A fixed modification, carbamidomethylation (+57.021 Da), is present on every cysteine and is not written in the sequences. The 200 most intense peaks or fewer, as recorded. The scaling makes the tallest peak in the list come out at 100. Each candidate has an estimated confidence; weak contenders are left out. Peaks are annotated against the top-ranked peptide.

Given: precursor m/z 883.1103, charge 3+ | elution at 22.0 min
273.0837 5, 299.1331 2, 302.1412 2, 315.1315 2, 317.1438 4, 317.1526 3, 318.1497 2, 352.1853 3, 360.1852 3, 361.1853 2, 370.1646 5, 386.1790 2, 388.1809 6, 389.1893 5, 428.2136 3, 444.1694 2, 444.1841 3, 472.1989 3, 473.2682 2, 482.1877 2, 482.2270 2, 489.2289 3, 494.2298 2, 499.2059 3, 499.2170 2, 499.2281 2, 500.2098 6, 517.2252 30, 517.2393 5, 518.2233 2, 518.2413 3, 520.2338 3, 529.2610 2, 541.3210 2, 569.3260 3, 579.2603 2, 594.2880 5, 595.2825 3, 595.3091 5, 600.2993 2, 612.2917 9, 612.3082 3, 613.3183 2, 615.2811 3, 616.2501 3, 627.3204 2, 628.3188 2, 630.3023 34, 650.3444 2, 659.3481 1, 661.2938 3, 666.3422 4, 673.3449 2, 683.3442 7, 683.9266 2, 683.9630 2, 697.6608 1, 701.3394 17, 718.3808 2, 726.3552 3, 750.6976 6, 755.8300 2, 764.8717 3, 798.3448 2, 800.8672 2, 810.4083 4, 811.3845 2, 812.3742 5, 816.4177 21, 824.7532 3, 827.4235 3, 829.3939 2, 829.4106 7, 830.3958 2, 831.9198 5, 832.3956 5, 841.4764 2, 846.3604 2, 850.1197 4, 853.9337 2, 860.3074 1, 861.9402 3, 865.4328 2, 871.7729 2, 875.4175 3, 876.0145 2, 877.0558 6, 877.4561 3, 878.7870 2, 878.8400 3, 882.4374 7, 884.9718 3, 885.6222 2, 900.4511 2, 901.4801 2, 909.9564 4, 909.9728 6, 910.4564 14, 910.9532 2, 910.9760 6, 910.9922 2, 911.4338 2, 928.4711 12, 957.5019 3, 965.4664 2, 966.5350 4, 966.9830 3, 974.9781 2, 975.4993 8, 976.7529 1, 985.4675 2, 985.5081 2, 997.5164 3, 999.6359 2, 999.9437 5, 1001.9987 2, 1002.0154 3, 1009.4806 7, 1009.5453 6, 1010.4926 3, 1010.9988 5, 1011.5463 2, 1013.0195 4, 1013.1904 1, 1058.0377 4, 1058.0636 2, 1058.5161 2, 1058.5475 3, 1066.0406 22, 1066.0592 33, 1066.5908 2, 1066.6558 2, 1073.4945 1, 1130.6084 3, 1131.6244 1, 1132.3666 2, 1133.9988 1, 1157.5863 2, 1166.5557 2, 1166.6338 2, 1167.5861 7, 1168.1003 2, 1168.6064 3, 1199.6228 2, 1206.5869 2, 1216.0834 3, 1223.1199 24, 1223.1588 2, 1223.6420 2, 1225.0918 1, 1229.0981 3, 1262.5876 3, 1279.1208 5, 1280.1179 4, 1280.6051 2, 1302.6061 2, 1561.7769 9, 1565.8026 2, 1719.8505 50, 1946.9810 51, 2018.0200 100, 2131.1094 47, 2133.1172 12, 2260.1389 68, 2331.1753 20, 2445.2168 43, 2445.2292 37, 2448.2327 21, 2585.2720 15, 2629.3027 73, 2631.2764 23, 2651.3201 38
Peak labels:
- 1561.7769: y15
- 831.9198: y16++ +T
- 1719.8505: y17 +G
- 909.9728: y18++ +V
- 1946.9810: y19 +Q
- 2018.0200: y20 +A
- 2131.1094: y21 +I
- 1066.0592: y21++
- 2260.1389: y22 +E
- 2331.1753: y23 +A
- 2445.2292: y24 +N
- 1223.1199: y24++
- 317.1438: b3 +TTN
- 388.1809: b4 +A
- 517.2252: b5 +E
- 630.3023: b6 +I
- 701.3394: b7 +A
- 829.4106: b8 +Q
- 928.4711: b9 +V
- 985.5081: b10 +G
- 1199.6228: b12 +TI
- 965.4664: y19-NH3++
- 1157.5863: y23-NH3++
- 299.1331: b3-H2O
- 370.1646: b4-H2O
- 499.2059: b5-H2O
- 612.2917: b6-H2O
- 683.3442: b7-H2O
- 811.3845: b8-H2O
- 812.3742: b8-NH3
- 910.4564: b9-H2O
- 911.4338: b9-NH3
- 1206.5869: b24-H2O++
- 360.1852: a4
- 489.2289: a5
- 673.3449: a7
- 957.5019: a10
- 315.1315: NAE internal
- 428.2136: NAEI internal
Interpretation: TTNAEIAQVGTISANGDKEVGEMIAK
Conf.: strong
Alternative assignments: n/a
Modified residues: none | Formula: C110H187N31O42S | Calculated monoisotopic mass: 2646.3171 Da | Backbone bonds with an ion: 11 of 25 | Species: Caulobacter vibrioides | Order taken from the database: S13-K26

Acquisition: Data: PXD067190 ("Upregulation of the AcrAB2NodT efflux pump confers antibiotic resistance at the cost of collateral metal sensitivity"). Sample organism: Caulobacter vibrioides. Sample details: material: whole cells (total protein fraction). Enzyme: trypsin. MS/MS acquired on timsTOF Pro.